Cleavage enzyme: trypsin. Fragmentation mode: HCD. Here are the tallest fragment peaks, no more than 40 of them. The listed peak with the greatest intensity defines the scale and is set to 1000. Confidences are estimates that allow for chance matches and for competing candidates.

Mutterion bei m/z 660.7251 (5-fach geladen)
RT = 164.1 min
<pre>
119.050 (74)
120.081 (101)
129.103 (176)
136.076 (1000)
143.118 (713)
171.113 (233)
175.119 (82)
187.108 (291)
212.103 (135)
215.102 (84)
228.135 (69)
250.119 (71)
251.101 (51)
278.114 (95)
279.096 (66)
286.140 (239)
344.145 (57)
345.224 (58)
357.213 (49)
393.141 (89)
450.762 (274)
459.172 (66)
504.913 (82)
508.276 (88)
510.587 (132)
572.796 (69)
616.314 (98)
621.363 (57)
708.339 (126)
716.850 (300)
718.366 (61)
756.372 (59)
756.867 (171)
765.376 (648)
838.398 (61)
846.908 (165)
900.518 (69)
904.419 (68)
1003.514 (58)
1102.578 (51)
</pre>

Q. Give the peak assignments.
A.
175.119: y1
345.224: y3
900.518: y7
450.762: y7++
508.276: y8++
572.796: y9++
616.314: y10++
716.850: y12++
765.376: y13++
510.587: y13+++
846.908: y14++
904.419: y15++
171.113: b2
286.140: b3
1003.514: b9
1102.578: b10
621.363: y5-NH3
708.339: y12-NH3++
756.372: y13-H2O++
756.867: y13-NH3++
838.398: y14-NH3++
143.118: a2
187.108: internal DV-CO
212.103: internal PN
215.102: internal DV
228.135: internal IN
250.119: internal NY-CO
251.101: internal YD-CO
278.114: internal NY
279.096: internal YD
344.145: internal DVE
393.141: internal NYD
459.172: internal DVED
120.081: imm F
136.076: imm Y

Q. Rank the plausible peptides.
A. GLDVEDVKFVINYDYPNSSEDYVHRIGR
Est. probability: 0.99